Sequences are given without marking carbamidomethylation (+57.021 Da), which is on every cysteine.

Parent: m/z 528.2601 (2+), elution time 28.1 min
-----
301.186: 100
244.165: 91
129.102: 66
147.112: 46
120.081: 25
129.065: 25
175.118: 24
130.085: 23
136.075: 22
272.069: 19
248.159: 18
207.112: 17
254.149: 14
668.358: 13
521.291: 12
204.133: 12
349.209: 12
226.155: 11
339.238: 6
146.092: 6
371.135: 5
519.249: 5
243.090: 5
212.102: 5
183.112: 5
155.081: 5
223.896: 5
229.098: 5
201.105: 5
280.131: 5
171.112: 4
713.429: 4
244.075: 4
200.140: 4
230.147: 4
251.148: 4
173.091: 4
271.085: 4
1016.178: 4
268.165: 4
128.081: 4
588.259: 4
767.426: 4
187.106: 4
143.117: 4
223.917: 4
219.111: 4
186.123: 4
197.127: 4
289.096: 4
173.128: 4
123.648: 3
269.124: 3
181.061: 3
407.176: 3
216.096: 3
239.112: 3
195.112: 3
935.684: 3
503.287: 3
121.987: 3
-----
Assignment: QCVFATTTK
Probability: 99%
Not ruled out: -
Modifications: only the fixed ones | Formula: C45H74N12O15S | Mass error: -5.8 ppm | Taxon: Mus musculus | Observed mass: 1054.506 Da | Residues whose order the peaks leave open: Q1-C2, A5-T6
Labelled peaks: y(1) at 147.112 | y(2) at 248.159 | y(3) at 349.209 | y(5) at 521.291 | y(6) at 668.358 | y(7) at 767.426 | b(2) at 289.096 | y(1)-H2O at 129.102 | y(1)-NH3 at 130.085 | y(2)-H2O at 230.147 | b(2)-H2O at 271.085 | b(2)-NH3 at 272.069 | b(3)-NH3 at 371.135 | b(5)-H2O at 588.259 | int(CVF) at 407.176 | immonium F at 120.081

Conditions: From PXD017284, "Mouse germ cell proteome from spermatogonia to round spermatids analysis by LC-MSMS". This sample is of Mus musculus origin. Recorded for this sample: material: male germ cells; fraction: fraction 3. The proteins underwent trypsin digestion. Instrument: Q Exactive HF, HCD.